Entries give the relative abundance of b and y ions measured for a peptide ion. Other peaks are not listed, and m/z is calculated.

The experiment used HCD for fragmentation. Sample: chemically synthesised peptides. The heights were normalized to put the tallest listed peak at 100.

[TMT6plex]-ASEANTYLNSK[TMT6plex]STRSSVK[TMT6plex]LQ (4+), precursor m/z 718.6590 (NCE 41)
147.076 14 y1
260.160 6 y2
301.207 44 b1
388.239 29 b2
517.282 98 b3
574.353 3 y8++
588.319 85 b4
598.360 7 y12+++
617.418 25 y3
617.869 9 y9++
636.054 9 y13+++
661.362 6 b14+++
690.409 7 y14+++
702.362 100 b5
716.487 11 y4
719.383 14 b16+++
724.091 4 y15+++
785.785 12 y17+++
796.498 5 y10++
803.410 62 b6
819.449 18 b11++
840.014 9 y11++
857.810 15 y19+++
871.492 5 b18+++
890.551 18 y6
897.036 28 y12++
913.488 5 b13++
953.578 27 y13++
966.473 25 b7
1035.110 13 y14++
1078.571 5 b16++
1079.557 9 b8
1085.633 5 y15++
1128.105 5 b17++
1178.173 5 y17++
1193.600 7 b9

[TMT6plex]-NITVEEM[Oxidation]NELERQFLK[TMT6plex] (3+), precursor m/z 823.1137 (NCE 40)
344.213 100 b1
376.276 66 y1
457.297 46 b2
460.798 25 y5++
489.360 30 y2
525.319 4 y6++
558.345 54 b3
581.861 19 y7++
636.428 30 y3
646.382 5 y8++
657.413 40 b4
703.404 12 y9++
764.487 26 y4
786.456 50 b5
915.498 32 b6
920.588 7 y5
955.498 1 y13++
1006.022 1 y14++
1049.630 3 y6
1062.534 3 b7
1162.715 4 y7
1176.577 1 b8
1291.757 2 y8
1305.619 2 b9
1405.800 4 y9

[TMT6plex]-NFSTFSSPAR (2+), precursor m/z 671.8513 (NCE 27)
175.119 100 y1
343.209 23 y3
344.213 54 b1
430.241 10 y4
491.282 23 b2
517.273 8 y5
578.314 14 b3
664.341 32 y6
679.361 20 b4
765.389 11 y7
826.430 16 b5
852.421 25 y8
913.462 19 b6
999.489 28 y9
1000.494 54 b7
1168.584 27 b9

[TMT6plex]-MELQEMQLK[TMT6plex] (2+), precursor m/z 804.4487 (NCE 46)
361.211 49 b1
376.276 33 y1
489.360 16 y2
490.253 100 b2
603.337 34 b3
617.418 5 y3
731.396 36 b4
748.459 6 y4
860.439 31 b5
877.501 3 y5
991.479 7 b6
1005.560 2 y6
1119.538 2 b7

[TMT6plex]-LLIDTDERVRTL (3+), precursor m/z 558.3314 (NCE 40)
132.102 5 y1
233.150 4 y2
322.714 11 y5++
343.254 38 b1
387.235 100 y6++
389.251 6 y3
444.749 2 y7++
456.338 58 b2
488.319 13 y4
495.272 27 y8++
552.786 2 y9++
569.422 18 b3
593.337 3 b8++
609.328 6 y10++
642.872 1 b9++
665.870 7 y11++
684.449 46 b4
773.463 2 y6
785.497 2 b5
900.524 20 b6

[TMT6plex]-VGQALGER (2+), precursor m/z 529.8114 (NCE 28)
175.119 100 y1
329.239 41 b1
361.183 6 y3
386.260 8 b2
474.267 7 y4
514.319 17 b3
545.304 8 y5
585.356 38 b4
673.363 5 y6
698.440 42 b5
730.384 48 y7
755.461 20 b6
884.504 60 b7

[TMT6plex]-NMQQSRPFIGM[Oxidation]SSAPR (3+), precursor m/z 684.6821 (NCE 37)
175.119 100 y1
272.172 30 y2
343.209 20 y3
344.213 30 b1
430.241 50 y4
475.254 40 b2
487.756 80 b6++
517.273 40 y5
603.312 50 b3
609.816 20 b8++
666.358 20 b9++
694.869 30 b10++
721.330 10 y7
731.371 40 b4
768.387 10 b11++
818.403 30 b5
855.419 20 b13++
939.464 10 b15++
1078.535 20 y10

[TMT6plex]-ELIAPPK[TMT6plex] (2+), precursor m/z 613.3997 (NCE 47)
359.213 100 b1
376.276 63 y1
472.297 61 b2
473.328 38 y2
570.381 31 y3
585.381 28 b3
641.418 9 y4
656.418 12 b4

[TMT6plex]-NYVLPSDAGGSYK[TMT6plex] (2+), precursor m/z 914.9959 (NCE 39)
344.213 59 b1
376.276 28 y1
507.276 100 b2
539.339 15 y2
555.785 2 y9++
606.345 96 b3
626.371 10 y3
683.393 10 y4
719.429 45 b4
740.414 15 y5
811.451 31 y6
903.514 2 b6
926.478 7 y7
1013.510 6 y8
1018.541 7 b7
1089.578 1 b8
1110.563 49 y9
1223.647 12 y10
1322.715 3 y11
1485.779 1 y12

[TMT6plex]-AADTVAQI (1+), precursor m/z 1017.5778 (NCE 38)
301.207 25 b1
372.244 14 b2
487.271 100 b3
588.319 62 b4
687.387 38 b5
758.425 26 b6
886.483 7 b7

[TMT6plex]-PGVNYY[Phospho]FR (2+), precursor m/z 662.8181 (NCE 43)
175.119 92 y1
322.187 21 y2
384.244 46 b2
483.313 41 b3
565.217 12 y3
597.356 100 b4
728.280 17 y4
760.419 51 b5
842.323 18 y5
941.392 8 y6
998.413 15 y7
1003.449 10 b6

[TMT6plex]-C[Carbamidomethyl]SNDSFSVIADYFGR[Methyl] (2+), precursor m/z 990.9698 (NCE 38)
189.135 35 y1
246.156 7 y2
390.201 33 b1
393.224 6 y3
477.233 10 b2
556.288 100 y4
591.276 14 b3
671.315 10 y5
706.303 58 b4
742.352 11 y6
793.335 21 b5
855.436 10 y7
940.403 14 b6
954.504 4 y8
1027.435 30 b7
1041.536 8 y9
1126.504 19 b8
1188.605 9 y10
1239.588 13 b9
1275.637 28 y11
1425.652 17 b11
1591.739 5 y14

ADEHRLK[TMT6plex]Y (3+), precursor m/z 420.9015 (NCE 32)
182.081 7 y1
187.071 12 b2
305.141 4 b5++
361.683 2 b6++
404.766 20 y4++
473.295 80 y5++
537.817 63 y6++
539.339 14 y2
540.312 5 b7++
595.330 100 y7++
609.274 3 b5
652.423 14 y3